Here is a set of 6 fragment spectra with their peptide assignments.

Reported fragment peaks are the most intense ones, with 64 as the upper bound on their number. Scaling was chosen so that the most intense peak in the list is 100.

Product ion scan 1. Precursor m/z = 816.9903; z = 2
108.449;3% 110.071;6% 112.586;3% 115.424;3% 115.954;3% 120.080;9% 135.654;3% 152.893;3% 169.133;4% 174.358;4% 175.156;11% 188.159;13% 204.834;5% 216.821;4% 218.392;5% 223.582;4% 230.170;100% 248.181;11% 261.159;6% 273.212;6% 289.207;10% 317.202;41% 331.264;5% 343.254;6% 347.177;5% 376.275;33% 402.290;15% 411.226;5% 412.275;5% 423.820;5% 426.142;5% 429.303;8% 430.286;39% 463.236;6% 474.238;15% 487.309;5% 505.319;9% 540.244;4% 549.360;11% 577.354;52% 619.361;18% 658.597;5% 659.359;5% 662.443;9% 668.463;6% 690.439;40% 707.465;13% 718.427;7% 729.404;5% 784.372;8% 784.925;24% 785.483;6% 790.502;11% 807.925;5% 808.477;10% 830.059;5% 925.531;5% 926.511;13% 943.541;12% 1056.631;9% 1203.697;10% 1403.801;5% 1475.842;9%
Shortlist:
- (tmt)-SIFLQPVNEK(tmt), probability 99%
Mods: a TMT 6/10/11-plex tag on the N-terminus and a TMT 6/10/11-plex tag on K10; Elemental formula: C70[13C]8H127N15[15N]2O20; Protein match: Zinc finger FYVE domain-containing protein 16 (Zfyve16, Q80U44); Observed mass: 1631.966 Da
Labelled peaks:
108.449;3%[?] 110.071;6%[?] 112.586;3%[?] 115.424;3%[?] 115.954;3%[?] 120.080;9%[imm(F)] 135.654;3%[?] 152.893;3%[?] 169.133;4%[?] 174.358;4%[?] 175.156;11%[?] 188.159;13%[?] 204.834;5%[?] 216.821;4%[?] 218.392;5%[?] 223.582;4%[?] 230.170;100%[intact tag] 248.181;11%[?] 261.159;6%[internal IF] 273.212;6%[?] 289.207;10%[a1] 317.202;41%[b1] 331.264;5%[?] 343.254;6%[?] 347.177;5%[?] 376.275;33%[y1] 402.290;15%[a2] 411.226;5%[?] 412.275;5%[b2-H2O] 423.820;5%[?] 426.142;5%[?] 429.303;8%[?] 430.286;39%[b2] 463.236;6%[?] 474.238;15%[?] 487.309;5%[y2-H2O] 505.319;9%[y2] 540.244;4%[?] 549.360;11%[a3] 577.354;52%[b3] 619.361;18%[y3] 658.597;5%[?] 659.359;5%[?] 662.443;9%[a4] 668.463;6%[?] 690.439;40%[b4] 707.465;13%[?] 718.427;7%[y4] 729.404;5%[?] 784.372;8%[?] 784.925;24%[?] 785.483;6%[?] 790.502;11%[?] 807.925;5%[?] 808.477;10%[precursor-NH3++] 830.059;5%[?] 925.531;5%[y6-H2O] 926.511;13%[y6-NH3] 943.541;12%[y6] 1056.631;9%[y7] 1203.697;10%[y8] 1403.801;5%[?] 1475.842;9%[?]

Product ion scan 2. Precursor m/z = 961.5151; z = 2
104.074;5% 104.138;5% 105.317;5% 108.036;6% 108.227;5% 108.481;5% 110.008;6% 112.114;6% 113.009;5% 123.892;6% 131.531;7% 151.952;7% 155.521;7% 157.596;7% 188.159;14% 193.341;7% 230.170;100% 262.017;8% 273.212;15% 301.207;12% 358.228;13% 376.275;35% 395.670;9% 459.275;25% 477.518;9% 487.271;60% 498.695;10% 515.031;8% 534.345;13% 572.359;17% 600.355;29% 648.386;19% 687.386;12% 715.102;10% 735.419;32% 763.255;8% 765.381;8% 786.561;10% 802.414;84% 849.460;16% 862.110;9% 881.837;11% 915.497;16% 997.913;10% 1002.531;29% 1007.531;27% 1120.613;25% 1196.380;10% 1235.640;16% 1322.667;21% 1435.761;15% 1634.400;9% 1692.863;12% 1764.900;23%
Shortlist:
- (tmt)-AGEISDLSANSGGSAK(tmt), probability 99%
Mods: a TMT 6/10/11-plex tag on the N-terminus and a TMT 6/10/11-plex tag on K16; Elemental formula: C74[13C]8H138N20[15N]2O30; Protein match: Sodium/potassium-transporting ATPase subunit gamma (Fxyd2, Q04646); Observed mass: 1921.016 Da
Labelled peaks:
104.074;5%[?] 104.138;5%[?] 105.317;5%[?] 108.036;6%[?] 108.227;5%[?] 108.481;5%[?] 110.008;6%[?] 112.114;6%[?] 113.009;5%[?] 123.892;6%[?] 131.531;7%[?] 151.952;7%[?] 155.521;7%[?] 157.596;7%[?] 188.159;14%[?] 193.341;7%[?] 230.170;100%[intact tag] 262.017;8%[?] 273.212;15%[a1] 301.207;12%[b1] 358.228;13%[b2] 376.275;35%[y1] 395.670;9%[?] 459.275;25%[a3] 477.518;9%[?] 487.271;60%[b3] 498.695;10%[?] 515.031;8%[?] 534.345;13%[y3] 572.359;17%[a4] 600.355;29%[b4] 648.386;19%[y5] 687.386;12%[b5] 715.102;10%[?] 735.419;32%[y6] 763.255;8%[?] 765.381;8%[?] 786.561;10%[?] 802.414;84%[b6] 849.460;16%[y7] 862.110;9%[?] 881.837;11%[?] 915.497;16%[b7] 997.913;10%[?] 1002.531;29%[b8] 1007.531;27%[y9] 1120.613;25%[y10] 1196.380;10%[?] 1235.640;16%[y11] 1322.667;21%[y12] 1435.761;15%[y13] 1634.400;9%[?] 1692.863;12%[?] 1764.900;23%[?]

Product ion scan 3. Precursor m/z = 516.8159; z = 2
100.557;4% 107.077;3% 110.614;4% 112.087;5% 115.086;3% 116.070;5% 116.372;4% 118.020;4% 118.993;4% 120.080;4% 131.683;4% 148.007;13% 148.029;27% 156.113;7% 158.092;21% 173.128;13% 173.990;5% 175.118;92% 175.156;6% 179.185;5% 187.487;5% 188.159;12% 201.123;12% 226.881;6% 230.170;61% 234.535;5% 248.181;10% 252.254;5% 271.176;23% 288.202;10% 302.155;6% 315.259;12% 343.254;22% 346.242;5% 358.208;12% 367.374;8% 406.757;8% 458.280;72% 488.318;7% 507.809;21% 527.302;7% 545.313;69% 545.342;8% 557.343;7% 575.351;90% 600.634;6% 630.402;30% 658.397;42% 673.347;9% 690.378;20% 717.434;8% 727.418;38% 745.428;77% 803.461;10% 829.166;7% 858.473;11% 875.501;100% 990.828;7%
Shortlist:
- (tmt)-LDSISLR, probability 99%
Mods: a TMT 6/10/11-plex tag on the N-terminus; Elemental formula: C42[13C]4H82N11[15N]O14; Protein match: Collectin-12 (Colec12, Q8K4Q8); Observed mass: 1031.617 Da
Labelled peaks:
100.557;4%[?] 107.077;3%[?] 110.614;4%[?] 112.087;5%[imm(R-NH3)] 115.086;3%[?] 116.070;5%[?] 116.372;4%[?] 118.020;4%[?] 118.993;4%[?] 120.080;4%[?] 131.683;4%[?] 148.007;13%[?] 148.029;27%[?] 156.113;7%[?] 158.092;21%[y1-NH3] 173.128;13%[internal SI-CO] 173.990;5%[?] 175.118;92%[y1] 175.156;6%[?] 179.185;5%[?] 187.487;5%[?] 188.159;12%[?] 201.123;12%[internal SI] 226.881;6%[?] 230.170;61%[intact tag] 234.535;5%[?] 248.181;10%[?] 252.254;5%[?] 271.176;23%[y2-NH3] 288.202;10%[y2] 302.155;6%[?] 315.259;12%[a1] 343.254;22%[b1] 346.242;5%[?] 358.208;12%[y3-NH3] 367.374;8%[?] 406.757;8%[?] 458.280;72%[b2] 488.318;7%[y4] 507.809;21%[precursor-H2O++] 527.302;7%[b3-H2O] 545.313;69%[b3] 545.342;8%[?] 557.343;7%[y5-H2O] 575.351;90%[y5] 600.634;6%[?] 630.402;30%[a4] 658.397;42%[b4] 673.347;9%[y6-NH3] 690.378;20%[y6] 717.434;8%[a5] 727.418;38%[b5-H2O] 745.428;77%[b5] 803.461;10%[?] 829.166;7%[?] 858.473;11%[?] 875.501;100%[?] 990.828;7%[?]

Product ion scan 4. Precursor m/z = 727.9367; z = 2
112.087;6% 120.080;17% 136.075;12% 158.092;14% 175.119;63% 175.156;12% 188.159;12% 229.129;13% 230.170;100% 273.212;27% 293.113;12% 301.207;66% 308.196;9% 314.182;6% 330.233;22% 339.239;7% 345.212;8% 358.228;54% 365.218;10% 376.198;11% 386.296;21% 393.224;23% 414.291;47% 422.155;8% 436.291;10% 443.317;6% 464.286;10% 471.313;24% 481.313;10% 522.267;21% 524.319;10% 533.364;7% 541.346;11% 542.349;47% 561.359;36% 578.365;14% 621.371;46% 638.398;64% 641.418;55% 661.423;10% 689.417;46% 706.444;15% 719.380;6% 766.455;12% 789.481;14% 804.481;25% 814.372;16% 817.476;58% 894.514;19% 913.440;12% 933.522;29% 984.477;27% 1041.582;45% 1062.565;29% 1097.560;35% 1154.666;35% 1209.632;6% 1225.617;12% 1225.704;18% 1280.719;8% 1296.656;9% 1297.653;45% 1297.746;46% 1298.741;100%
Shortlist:
- (tmt)-AIFQQPPLGVR, probability 99%
Mods: a TMT 6/10/11-plex tag on the N-terminus; Elemental formula: C65[13C]4H112N17[15N]O16; Observed mass: 1453.859 Da
Labelled peaks:
112.087;6%[imm(R-NH3)] 120.080;17%[imm(F)] 136.075;12%[?] 158.092;14%[y1-NH3] 175.119;63%[y1] 175.156;12%[?] 188.159;12%[?] 229.129;13%[?] 230.170;100%[intact tag] 273.212;27%[a1] 293.113;12%[?] 301.207;66%[b1] 308.196;9%[internal PPL] 314.182;6%[y3-NH3] 330.233;22%[?] 339.239;7%[?] 345.212;8%[?] 358.228;54%[?] 365.218;10%[internal PPLG] 376.198;11%[?] 386.296;21%[a2] 393.224;23%[?] 414.291;47%[b2] 422.155;8%[?] 436.291;10%[?] 443.317;6%[?] 464.286;10%[internal PPLGV] 471.313;24%[?] 481.313;10%[?] 522.267;21%[?] 524.319;10%[y5-NH3] 533.364;7%[a3] 541.346;11%[y5] 542.349;47%[?] 561.359;36%[b3] 578.365;14%[?] 621.371;46%[y6-NH3] 638.398;64%[y6] 641.418;55%[?] 661.423;10%[a4] 689.417;46%[b4] 706.444;15%[?] 719.380;6%[?] 766.455;12%[y7] 789.481;14%[a5] 804.481;25%[?] 814.372;16%[?] 817.476;58%[b5] 894.514;19%[y8] 913.440;12%[?] 933.522;29%[?] 984.477;27%[?] 1041.582;45%[y9] 1062.565;29%[?] 1097.560;35%[?] 1154.666;35%[y10] 1209.632;6%[?] 1225.617;12%[?] 1225.704;18%[?] 1280.719;8%[?] 1296.656;9%[?] 1297.653;45%[?] 1297.746;46%[?] 1298.741;100%[?]

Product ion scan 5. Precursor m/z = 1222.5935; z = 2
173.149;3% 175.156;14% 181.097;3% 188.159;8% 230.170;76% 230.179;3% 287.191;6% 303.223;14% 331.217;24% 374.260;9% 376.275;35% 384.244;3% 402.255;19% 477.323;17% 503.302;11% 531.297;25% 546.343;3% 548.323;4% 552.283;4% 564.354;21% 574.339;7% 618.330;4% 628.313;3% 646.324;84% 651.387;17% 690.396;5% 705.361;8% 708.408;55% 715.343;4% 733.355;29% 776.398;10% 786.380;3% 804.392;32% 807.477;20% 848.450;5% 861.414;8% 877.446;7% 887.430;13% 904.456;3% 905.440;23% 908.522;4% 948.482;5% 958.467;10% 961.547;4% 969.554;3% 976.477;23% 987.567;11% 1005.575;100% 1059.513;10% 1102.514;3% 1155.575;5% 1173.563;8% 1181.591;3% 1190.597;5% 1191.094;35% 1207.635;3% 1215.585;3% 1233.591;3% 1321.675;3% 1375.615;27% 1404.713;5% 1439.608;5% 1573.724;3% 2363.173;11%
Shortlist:
- (tmt)-TAEDSATAM(ox)NSDPTVGSSTK(tmt), probability 99%
Mods: a TMT 6/10/11-plex tag on the N-terminus, oxidation on M9 and a TMT 6/10/11-plex tag on K20; Elemental formula: C93[13C]8H168N24[15N]2O41S; Protein match: RNA-binding protein 47 (Rbm47, Q91WT8); Observed mass: 2443.172 Da
Labelled peaks:
173.149;3%[?] 175.156;14%[?] 181.097;3%[?] 188.159;8%[?] 230.170;76%[intact tag] 230.179;3%[?] 287.191;6%[?] 303.223;14%[a1] 331.217;24%[b1] 374.260;9%[a2] 376.275;35%[y1] 384.244;3%[b2-H2O] 402.255;19%[b2] 477.323;17%[y2] 503.302;11%[a3] 531.297;25%[b3] 546.343;3%[y3-H2O] 548.323;4%[?] 552.283;4%[?] 564.354;21%[y3] 574.339;7%[?] 618.330;4%[a4] 628.313;3%[b4-H2O] 646.324;84%[b4] 651.387;17%[y4] 690.396;5%[y5-H2O] 705.361;8%[a5] 708.408;55%[y5] 715.343;4%[b5-H2O] 733.355;29%[b5] 776.398;10%[a6] 786.380;3%[b6-H2O] 804.392;32%[b6] 807.477;20%[y6] 848.450;5%[?] 861.414;8%[?] 877.446;7%[a7] 887.430;13%[b7-H2O] 904.456;3%[?] 905.440;23%[b7] 908.522;4%[y7] 948.482;5%[a8] 958.467;10%[b8-H2O] 961.547;4%[?] 969.554;3%[?] 976.477;23%[b8] 987.567;11%[y8-H2O] 1005.575;100%[y8] 1059.513;10%[b9-CH4SO] 1102.514;3%[?] 1155.575;5%[?] 1173.563;8%[b10-CH4SO] 1181.591;3%[?] 1190.597;5%[precursor-CH4SO++] 1191.094;35%[?] 1207.635;3%[y10] 1215.585;3%[?] 1233.591;3%[?] 1321.675;3%[y11] 1375.615;27%[b12-CH4SO] 1404.713;5%[y12-CH4SO] 1439.608;5%[b12] 1573.724;3%[b14-CH4SO] 2363.173;11%[?]

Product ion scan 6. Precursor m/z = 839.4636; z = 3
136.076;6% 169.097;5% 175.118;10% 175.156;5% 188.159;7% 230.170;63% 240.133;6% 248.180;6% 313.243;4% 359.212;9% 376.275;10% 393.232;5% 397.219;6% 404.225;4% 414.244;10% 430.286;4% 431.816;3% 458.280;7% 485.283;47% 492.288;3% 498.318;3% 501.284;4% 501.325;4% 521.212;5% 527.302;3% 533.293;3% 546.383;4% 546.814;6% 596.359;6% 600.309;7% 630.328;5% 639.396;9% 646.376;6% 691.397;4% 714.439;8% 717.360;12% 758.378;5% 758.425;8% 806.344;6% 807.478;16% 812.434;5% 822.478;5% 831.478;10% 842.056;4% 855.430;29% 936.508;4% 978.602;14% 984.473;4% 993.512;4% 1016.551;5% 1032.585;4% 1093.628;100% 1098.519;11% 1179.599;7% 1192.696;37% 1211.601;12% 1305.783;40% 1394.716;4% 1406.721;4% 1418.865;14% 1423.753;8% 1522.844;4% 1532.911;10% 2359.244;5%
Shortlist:
- (tmt)-YIK(tmt)DDVILNEPSADAPAAR, probability 99%
Mods: a TMT 6/10/11-plex tag on the N-terminus and a TMT 6/10/11-plex tag on K3; Elemental formula: C106[13C]8H184N26[15N]2O35; Protein match: Integral membrane protein 2B (Itm2b, O89051); Observed mass: 2515.369 Da
Labelled peaks:
136.076;6%[imm(Y)] 169.097;5%[internal AP] 175.118;10%[y1] 175.156;5%[?] 188.159;7%[?] 230.170;63%[intact tag] 240.133;6%[internal APA] 248.180;6%[?] 313.243;4%[?] 359.212;9%[?] 376.275;10%[?] 393.232;5%[b1] 397.219;6%[y4-NH3] 404.225;4%[?] 414.244;10%[y4] 430.286;4%[?] 431.816;3%[?] 458.280;7%[?] 485.283;47%[y5] 492.288;3%[?] 498.318;3%[?] 501.284;4%[?] 501.325;4%[?] 521.212;5%[?] 527.302;3%[?] 533.293;3%[?] 546.383;4%[?] 546.814;6%[?] 596.359;6%[?] 600.309;7%[y6] 630.328;5%[?] 639.396;9%[?] 646.376;6%[?] 691.397;4%[?] 714.439;8%[?] 717.360;12%[?] 758.378;5%[y8] 758.425;8%[?] 806.344;6%[?] 807.478;16%[?] 812.434;5%[?] 822.478;5%[b10-H2O++] 831.478;10%[b10++] 842.056;4%[?] 855.430;29%[y9] 936.508;4%[?] 978.602;14%[b4] 984.473;4%[y10] 993.512;4%[?] 1016.551;5%[b14++] 1032.585;4%[?] 1093.628;100%[b5] 1098.519;11%[y11] 1179.599;7%[?] 1192.696;37%[b6] 1211.601;12%[y12] 1305.783;40%[b7] 1394.716;4%[?] 1406.721;4%[y14-NH3] 1418.865;14%[b8] 1423.753;8%[y14] 1522.844;4%[?] 1532.911;10%[b9] 2359.244;5%[?]

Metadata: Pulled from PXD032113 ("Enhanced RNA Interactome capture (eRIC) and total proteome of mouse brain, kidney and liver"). The sample under study is from Mus musculus. Ex vivo enhanced RNA interactome capture (eRIC) was used to define the RNA-bound proteomes of mouse brain, kidney and liver, comparing UV-crosslinked organ cryosections with non-crosslinked controls and with the total proteome input. Protease for the digest: trypsin. MS used: Orbitrap Fusion Lumos.